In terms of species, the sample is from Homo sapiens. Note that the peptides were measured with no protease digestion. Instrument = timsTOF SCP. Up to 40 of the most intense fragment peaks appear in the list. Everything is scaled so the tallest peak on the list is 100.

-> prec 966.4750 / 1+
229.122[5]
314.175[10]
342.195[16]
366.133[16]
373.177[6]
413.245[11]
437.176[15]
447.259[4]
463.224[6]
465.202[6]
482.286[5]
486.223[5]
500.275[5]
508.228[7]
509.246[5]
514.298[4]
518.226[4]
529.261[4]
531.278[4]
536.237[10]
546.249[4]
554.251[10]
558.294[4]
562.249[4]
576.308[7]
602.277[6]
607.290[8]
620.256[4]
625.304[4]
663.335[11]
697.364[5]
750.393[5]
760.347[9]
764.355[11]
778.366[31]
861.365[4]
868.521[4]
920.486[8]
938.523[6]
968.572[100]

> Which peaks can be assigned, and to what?
554.251 is y5, 625.304 is y6 +A, 229.122 is b2 +VE, 342.195 is b3 +I, 413.245 is b4 +A, 576.308 is b5 +Y, 663.335 is b6 +S, 778.366 is b7 +D, 373.177 is y4-18, 536.237 is y5-18, 607.290 is y6-18, 558.294 is b5-18, 760.347 is b7-18, 314.175 is int(EIA), 366.133 is int(YSD), 437.176 is int(AYSD), 465.202 is int(YSDV)

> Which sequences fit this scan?
VEIAYSDVA, near certain

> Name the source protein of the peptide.
Chloride intracellular channel protein 4 (CLIC4, Q9Y696), residues 240 to 248.